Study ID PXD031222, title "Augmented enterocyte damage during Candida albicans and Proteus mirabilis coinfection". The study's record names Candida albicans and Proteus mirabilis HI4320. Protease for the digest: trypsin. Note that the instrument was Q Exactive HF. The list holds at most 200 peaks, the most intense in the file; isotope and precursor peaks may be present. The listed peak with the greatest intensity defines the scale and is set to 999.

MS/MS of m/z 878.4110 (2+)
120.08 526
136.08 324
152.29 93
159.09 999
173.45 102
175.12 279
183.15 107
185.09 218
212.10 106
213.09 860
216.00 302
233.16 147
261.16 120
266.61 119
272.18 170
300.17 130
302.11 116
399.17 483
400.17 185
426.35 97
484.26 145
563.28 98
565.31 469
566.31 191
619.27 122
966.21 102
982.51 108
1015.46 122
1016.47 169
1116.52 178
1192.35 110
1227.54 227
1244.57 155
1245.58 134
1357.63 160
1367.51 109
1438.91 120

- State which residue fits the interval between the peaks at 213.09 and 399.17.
  That is a gap of 186.08, so it matches tryptophan (W) (residue mass 186.08).

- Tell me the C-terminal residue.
  R = arginine.

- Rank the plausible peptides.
  PDWIQTGFMDYLNR
Conf.: 0.99

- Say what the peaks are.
  175.12: y1
565.31: y4
1015.46: y8
1116.52: y9
1244.57: y10
213.09: b2
399.17: b3
1227.54: y10-NH3
185.09: a2
272.18: internal-WI-CO
300.17: internal-WI
302.11: internal-DW
120.08: imm. F
136.08: imm. Y
159.09: imm. W
400.17: b3 13C
566.31: y4 13C
1245.58: y10 13C